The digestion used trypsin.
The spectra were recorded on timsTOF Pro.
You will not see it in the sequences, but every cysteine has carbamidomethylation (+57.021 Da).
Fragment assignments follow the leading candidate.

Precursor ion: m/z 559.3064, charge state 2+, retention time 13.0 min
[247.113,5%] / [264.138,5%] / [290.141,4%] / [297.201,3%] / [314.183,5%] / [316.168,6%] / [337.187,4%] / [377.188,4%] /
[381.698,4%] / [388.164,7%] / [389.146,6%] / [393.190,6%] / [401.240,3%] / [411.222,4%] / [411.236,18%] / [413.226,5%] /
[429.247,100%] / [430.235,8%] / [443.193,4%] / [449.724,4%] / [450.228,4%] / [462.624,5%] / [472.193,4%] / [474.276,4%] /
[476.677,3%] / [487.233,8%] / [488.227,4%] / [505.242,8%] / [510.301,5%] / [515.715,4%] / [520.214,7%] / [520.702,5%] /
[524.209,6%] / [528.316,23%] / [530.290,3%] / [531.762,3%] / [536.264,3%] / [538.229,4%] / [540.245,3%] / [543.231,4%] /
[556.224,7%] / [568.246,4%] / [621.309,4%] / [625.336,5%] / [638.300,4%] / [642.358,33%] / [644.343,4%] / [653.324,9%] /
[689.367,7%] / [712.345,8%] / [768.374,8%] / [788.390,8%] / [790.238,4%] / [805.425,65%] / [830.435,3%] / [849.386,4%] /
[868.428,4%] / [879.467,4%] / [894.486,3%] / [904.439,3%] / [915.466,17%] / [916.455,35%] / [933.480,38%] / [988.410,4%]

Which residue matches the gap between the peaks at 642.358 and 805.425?
A residue mass of 163.063, that of tyrosine (Y), matches the observed gap of 163.067.

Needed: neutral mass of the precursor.
From (m/z − 1.00728) × 2 we get 1116.598 Da.

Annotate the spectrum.
y4 = 429.247; y5 = 528.316; y6 = 642.358; y7 = 805.425; y8 = 933.480; b6 = 689.367; y3-18 = 314.183; y4-18 = 411.236; y6-17 = 625.336; y7-17 = 788.390; y8-17 = 916.455; int(QYNV) = 505.242

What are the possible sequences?
ALQYNVPQGK
Assignment confidence: near certain

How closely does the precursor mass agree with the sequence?
theoretical_mz=559.3037; error=+4.9 ppm.